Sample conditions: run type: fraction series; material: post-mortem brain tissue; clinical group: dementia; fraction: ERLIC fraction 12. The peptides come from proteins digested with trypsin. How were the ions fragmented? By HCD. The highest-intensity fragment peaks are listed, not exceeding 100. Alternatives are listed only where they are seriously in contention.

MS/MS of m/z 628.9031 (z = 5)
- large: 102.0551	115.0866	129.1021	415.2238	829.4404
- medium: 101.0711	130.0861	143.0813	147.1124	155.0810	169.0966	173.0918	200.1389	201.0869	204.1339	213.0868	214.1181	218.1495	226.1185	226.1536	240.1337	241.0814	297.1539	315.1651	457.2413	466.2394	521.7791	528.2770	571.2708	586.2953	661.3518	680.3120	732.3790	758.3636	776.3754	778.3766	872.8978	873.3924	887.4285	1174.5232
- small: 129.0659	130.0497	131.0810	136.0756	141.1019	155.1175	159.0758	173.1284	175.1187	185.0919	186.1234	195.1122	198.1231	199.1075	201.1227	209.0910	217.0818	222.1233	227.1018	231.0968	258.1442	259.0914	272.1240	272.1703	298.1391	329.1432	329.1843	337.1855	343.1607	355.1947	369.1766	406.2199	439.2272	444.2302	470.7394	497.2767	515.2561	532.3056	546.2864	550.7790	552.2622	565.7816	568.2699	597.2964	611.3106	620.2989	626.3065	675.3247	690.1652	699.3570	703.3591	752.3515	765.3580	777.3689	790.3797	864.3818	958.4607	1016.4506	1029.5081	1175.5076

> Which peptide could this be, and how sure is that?
KAEGAATEEEGTPKESEPQAAAEPAEAKEGK - 99%

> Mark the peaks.
imm. Q (101.0711), imm. E (102.0551), y1-H2O (129.1021), y1-NH3 (130.0861), y1 (147.1124), b4-NH3++ (185.0919), y2-H2O (186.1234), b2 (200.1389), y2 (204.1339), internal AAA (214.1181), y5-NH3++ (258.1442), internal AAE (272.1240), internal PQA (297.1539), internal AEP (298.1391), b7++ (315.1651), internal AEGA (329.1432), b3 (329.1843), internal PKE-H2O (337.1855), internal AAAE (343.1607), internal PKE (355.1947), b4-NH3 (369.1766), y8-H2O++ (406.2199), y8++ (415.2238), b5-H2O (439.2272), b5 (457.2413), y14+++ (466.2394), y9-H2O++ (470.7394), y10++ (515.2561), b6 (528.2770), y5 (532.3056), y11++ (550.7790), internal PQAAAE (568.2699), internal PKESE (571.2708), y12++ (586.2953), b7-H2O (611.3106), y6 (661.3518), y7 (732.3790), b8 (758.3636), y8 (829.4404), b17-NH3++ (864.3818), b17++ (872.8978), b17++ isotope (873.3924), b10 (1016.4506), y10 (1029.5081), b12 (1174.5232)

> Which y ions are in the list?
y1, y2, y5, y6, y7, y8, y10, y11, y12 and y14.